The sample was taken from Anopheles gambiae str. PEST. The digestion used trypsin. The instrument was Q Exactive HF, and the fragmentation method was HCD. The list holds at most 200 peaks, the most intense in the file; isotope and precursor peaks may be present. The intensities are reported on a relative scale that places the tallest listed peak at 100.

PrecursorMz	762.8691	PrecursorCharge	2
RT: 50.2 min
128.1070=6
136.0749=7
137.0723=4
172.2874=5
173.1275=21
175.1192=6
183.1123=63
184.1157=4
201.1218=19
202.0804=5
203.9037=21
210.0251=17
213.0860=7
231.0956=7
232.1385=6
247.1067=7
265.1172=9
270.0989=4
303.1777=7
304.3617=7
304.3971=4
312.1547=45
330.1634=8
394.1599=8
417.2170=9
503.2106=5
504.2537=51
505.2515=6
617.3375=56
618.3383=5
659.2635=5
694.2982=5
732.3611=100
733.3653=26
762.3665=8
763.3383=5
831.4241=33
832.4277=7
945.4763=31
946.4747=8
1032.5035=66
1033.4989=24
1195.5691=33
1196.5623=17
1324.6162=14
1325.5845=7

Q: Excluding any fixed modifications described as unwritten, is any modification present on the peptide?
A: Negative.

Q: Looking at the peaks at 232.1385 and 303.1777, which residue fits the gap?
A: Here the gap is 71.0392, a match for alanine (A) with its residue mass of 71.0371.

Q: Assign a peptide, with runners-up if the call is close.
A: VTEYSNVDISNAGR
Est. probability: 99%

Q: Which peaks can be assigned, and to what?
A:
136.0749,imm. Y
173.1275,a2
175.1192,y1
183.1123,b2-18
184.1157,b2-18+i
201.1218,b2
202.0804,SN internal
213.0860,TE-18 internal
231.0956,TE internal
232.1385,y2
303.1777,y3
312.1547,b3-18
330.1634,b3
394.1599,TEY internal
417.2170,y4
504.2537,y5
617.3375,y6
618.3383,y6+i
694.2982,b6
732.3611,y7
733.3653,y7+i
831.4241,y8
832.4277,y8+i
945.4763,y9
946.4747,y9+i
1032.5035,y10
1033.4989,y10+i
1195.5691,y11
1196.5623,y11+i
1324.6162,y12